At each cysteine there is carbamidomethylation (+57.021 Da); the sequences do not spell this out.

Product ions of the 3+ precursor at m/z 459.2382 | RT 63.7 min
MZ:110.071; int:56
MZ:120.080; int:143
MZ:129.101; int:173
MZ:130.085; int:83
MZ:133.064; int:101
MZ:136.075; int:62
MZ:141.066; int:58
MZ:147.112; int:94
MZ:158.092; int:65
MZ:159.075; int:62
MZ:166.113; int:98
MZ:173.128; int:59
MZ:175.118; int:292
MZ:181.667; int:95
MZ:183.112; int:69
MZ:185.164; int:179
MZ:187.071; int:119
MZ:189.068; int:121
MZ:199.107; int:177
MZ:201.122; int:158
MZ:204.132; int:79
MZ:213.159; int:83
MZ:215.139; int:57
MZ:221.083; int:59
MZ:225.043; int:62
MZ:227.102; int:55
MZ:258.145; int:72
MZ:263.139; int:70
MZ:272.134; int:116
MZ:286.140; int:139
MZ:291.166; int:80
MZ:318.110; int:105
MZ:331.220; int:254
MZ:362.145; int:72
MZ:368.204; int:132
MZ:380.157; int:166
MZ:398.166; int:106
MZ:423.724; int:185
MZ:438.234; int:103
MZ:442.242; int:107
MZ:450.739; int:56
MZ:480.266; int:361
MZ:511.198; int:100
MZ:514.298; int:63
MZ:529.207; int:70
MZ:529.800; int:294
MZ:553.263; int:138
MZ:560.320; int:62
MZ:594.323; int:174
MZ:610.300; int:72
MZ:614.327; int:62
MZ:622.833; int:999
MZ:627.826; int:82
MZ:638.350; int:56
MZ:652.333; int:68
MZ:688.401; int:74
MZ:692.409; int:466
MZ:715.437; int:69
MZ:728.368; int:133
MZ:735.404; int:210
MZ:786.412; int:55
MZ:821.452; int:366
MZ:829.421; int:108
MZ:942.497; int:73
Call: MGEVLTGELDRR, 0.99
Elemental formula: C56H98N18O20S | Theoretical neutral mass: 1374.6925 Da | Taxon: Mycobacterium tuberculosis
Matched peaks: 158.092 y1-NH3; 166.113 y2^2+; 175.118 y1; 189.068 b2; 286.140 int(GEV); 318.110 b3; 331.220 y2; 423.724 y7^2+; 480.266 y8^2+; 529.800 y9^2+; 594.323 y10^2+; 622.833 y11^2+; 728.368 y6-NH3; 829.421 y7-NH3; 942.497 y8-NH3
Likely also present: NAIHSSIVDFSGK [z=3] - 147.112 y1; 204.132 y2; 291.166 y3; 438.234 y4; 553.263 y5; 652.333 y6

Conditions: Sample source (organism): Mycobacterium tuberculosis H37Rv. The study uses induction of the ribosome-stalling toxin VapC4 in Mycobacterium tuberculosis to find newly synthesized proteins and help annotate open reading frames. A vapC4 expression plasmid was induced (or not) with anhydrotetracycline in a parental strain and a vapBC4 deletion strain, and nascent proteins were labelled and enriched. The proteins had been digested by trypsin. The spectra were recorded on Orbitrap Eclipse.